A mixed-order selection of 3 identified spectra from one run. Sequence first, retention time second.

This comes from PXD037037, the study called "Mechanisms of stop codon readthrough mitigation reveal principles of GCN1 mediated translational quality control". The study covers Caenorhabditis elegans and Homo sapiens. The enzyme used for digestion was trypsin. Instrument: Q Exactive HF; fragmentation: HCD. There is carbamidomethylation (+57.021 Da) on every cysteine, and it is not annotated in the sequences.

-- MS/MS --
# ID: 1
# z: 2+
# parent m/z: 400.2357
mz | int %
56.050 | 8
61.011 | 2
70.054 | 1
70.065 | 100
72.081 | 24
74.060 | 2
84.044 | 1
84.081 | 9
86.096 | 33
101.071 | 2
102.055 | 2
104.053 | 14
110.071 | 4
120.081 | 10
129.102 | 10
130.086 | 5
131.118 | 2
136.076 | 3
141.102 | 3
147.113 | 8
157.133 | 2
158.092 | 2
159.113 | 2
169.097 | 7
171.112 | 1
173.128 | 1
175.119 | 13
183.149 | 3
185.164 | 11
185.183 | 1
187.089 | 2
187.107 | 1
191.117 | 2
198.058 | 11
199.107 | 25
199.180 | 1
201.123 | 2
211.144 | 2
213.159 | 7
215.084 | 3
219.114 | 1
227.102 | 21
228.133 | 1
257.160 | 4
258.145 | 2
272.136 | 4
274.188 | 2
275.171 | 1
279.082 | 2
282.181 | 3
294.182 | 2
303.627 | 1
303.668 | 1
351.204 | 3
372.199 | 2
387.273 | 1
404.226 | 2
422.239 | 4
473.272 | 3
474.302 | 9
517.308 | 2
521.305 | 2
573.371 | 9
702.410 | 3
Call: PEVSLVR [99%]
Assignments:
  70.065 Imm-P
  72.081 Imm-V
  84.044 Imm-E-H2O
  86.096 Imm-L/I
  102.055 Imm-E
  158.092 y1-NH3
  159.113 int. VS-CO
  169.097 int. VS-H2O
  173.128 int. SL-CO
  175.119 y1
  185.164 int. LV-CO
  187.107 int. VS
  199.107 a2
  201.123 int. SL
  213.159 int. LV
  227.102 b2
  257.160 y2-NH3
  274.188 y2
  387.273 y3
  474.302 y4
  573.371 y5
  702.410 y6
Eluted at 38.1 min

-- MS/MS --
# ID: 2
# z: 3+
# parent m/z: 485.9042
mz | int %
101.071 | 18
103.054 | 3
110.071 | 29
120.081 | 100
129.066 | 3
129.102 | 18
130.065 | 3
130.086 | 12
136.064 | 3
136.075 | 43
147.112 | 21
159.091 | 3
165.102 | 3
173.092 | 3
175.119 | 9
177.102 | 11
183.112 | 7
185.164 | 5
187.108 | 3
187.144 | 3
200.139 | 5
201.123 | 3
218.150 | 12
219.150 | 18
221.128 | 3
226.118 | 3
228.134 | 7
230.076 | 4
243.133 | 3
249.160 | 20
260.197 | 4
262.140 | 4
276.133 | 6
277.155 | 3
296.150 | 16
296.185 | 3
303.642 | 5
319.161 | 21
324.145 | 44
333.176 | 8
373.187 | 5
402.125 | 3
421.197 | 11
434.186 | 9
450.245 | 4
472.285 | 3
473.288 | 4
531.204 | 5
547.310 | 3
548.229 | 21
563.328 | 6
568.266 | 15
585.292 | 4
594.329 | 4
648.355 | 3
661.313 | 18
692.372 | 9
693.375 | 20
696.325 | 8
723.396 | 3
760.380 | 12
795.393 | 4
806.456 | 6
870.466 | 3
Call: HWPFQVINDGDK [99%]
Assignments:
  101.071 Imm-Q
  110.071 Imm-H
  120.081 Imm-F
  129.102 y1-H2O
  130.086 y1-NH3
  147.112 y1
  159.091 Imm-W
  200.139 int. QV-CO
  228.134 int. QV
  230.076 int. ND
  262.140 y2
  276.133 int. FQ
  296.150 a2
  319.161 y3
  324.145 b2
  373.187 int. PFQ
  402.125 int. NDGD
  421.197 b3
  434.186 y4
  531.204 y5-NH3
  548.229 y5
  568.266 b4
  661.313 y6
  696.325 b5
  760.380 y7
  795.393 b6
Eluted at 70.4 min

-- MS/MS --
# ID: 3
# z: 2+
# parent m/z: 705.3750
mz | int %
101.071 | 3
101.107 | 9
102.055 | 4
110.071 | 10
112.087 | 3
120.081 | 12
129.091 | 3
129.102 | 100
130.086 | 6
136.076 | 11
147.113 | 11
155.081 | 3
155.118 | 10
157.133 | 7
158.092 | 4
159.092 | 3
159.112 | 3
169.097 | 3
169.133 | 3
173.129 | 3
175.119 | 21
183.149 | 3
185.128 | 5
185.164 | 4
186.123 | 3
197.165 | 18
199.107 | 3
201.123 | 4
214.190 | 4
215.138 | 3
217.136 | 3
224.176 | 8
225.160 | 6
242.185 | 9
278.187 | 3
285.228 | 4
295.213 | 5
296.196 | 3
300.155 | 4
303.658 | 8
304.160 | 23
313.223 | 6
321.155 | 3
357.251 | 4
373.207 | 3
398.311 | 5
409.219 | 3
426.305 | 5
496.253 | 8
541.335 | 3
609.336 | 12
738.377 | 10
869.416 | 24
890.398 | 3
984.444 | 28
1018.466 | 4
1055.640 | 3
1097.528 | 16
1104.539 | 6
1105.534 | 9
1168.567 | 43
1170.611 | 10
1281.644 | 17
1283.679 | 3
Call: KLALDMEISAYR [99%]
Assignments:
  101.107 a1
  102.055 Imm-E
  112.087 Imm-R-NH3
  136.076 Imm-Y
  157.133 int. LA-CO
  158.092 y1-NH3
  173.129 int. IS-CO
  175.119 y1
  185.128 int. LA
  201.123 int. IS
  214.190 a2
  224.176 b2-H2O
  225.160 b2-NH3
  242.185 b2
  285.228 a3
  295.213 b3-H2O
  296.196 b3-NH3
  300.155 int. ALD
  313.223 b3
  321.155 y2-NH3
  398.311 a4
  409.219 y3
  426.305 b4
  496.253 y4
  541.335 b5
  609.336 y5
  738.377 y6
  869.416 y7
  984.444 y8
  1097.528 y9
  1168.567 y10
  1281.644 y11
Eluted at 71.0 min